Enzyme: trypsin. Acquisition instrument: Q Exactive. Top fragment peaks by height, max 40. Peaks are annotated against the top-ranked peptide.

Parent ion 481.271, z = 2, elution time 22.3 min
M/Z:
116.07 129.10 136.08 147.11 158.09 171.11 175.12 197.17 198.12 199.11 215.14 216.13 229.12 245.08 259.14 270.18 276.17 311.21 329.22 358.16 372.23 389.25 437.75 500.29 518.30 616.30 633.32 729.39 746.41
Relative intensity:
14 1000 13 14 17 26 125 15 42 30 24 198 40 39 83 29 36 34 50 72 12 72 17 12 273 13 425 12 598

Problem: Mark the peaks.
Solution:
y1 +R	175.12
y2 +T	276.17
y3 +I	389.25
y4 +E	518.30
y5 +D	633.32
y6 +I	746.41
y7(2+) +K	437.75
b2 +SK	216.13
b3 +I	329.22
y1-NH3	158.09
y2-NH3	259.14
y3-NH3	372.23
y4-H2O	500.29
y5-NH3	616.30
y6-NH3	729.39
b2-H2O	198.12
b2-NH3	199.11
b3-H2O	311.21
IT internal	215.14
ID internal	229.12
DE internal	245.08
IDE internal	358.16

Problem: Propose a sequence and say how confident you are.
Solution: SKIDEITR (0.99)

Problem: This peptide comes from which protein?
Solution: L-ascorbate 6-phosphate lactonase (ulaG, A0A0B7GSZ2, Treponema phagedenis), residues 2 to 9.

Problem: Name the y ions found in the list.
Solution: y1, y2, y3, y4, y5, y6 and y7.

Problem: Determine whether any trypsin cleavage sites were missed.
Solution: It contains 1, located after K2.